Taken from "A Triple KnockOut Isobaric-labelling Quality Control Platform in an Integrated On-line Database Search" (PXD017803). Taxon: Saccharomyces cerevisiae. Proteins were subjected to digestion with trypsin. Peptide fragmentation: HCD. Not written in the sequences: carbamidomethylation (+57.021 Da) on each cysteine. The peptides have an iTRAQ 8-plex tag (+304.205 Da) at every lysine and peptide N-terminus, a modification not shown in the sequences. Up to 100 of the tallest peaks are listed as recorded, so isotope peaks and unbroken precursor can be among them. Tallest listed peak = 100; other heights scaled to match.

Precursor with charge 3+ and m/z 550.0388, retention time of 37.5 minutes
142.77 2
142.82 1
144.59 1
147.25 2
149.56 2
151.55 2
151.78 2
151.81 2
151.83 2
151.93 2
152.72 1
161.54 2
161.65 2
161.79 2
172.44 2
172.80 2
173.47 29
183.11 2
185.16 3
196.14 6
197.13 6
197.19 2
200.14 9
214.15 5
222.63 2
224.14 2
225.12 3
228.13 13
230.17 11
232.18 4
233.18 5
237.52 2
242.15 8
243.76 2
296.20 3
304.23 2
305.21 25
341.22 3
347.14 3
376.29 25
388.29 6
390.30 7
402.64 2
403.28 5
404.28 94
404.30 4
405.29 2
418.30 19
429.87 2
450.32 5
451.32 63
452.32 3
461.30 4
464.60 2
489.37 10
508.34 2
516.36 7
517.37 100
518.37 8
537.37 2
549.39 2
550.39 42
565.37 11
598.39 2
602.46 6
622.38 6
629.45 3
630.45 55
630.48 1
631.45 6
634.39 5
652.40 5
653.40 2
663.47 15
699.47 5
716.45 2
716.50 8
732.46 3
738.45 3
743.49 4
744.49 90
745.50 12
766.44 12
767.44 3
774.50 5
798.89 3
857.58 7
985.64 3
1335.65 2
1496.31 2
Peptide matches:
* VILNIQLVK, 0.99
Mods: only the fixed ones; Monoisotopic mass: 1647.0908 Da; Precursor mass error: +2.3 ppm; Matched intensity: 66%; Bond coverage: 7 of 8; Protein match: Ran-specific GTPase-activating protein 2 (YRB2, P40517); Residues: 264-272; Taxon: Saccharomyces cerevisiae; Measured neutral mass: 1647.095 Da; Residues whose order the peaks leave open: L7-V8
Assigned peaks: int LN-CO (200.14); int IQ-CO (214.15); int LN (228.13); int IQ (242.15); cleaved tag (305.21); int ILN (341.22); a1 (376.29); b1 (404.28); b1 13C (405.29); y1 (451.32); y1 13C (452.32); a2 (489.37); b2 (517.37); b2 13C (518.37); a3 (602.46); b3 (630.45); b3 13C (631.45); y3 (663.47); a4 (716.50); b4 (744.49); b4 13C (745.50); y4-NH3 (774.50); b5 (857.58); b6 (985.64)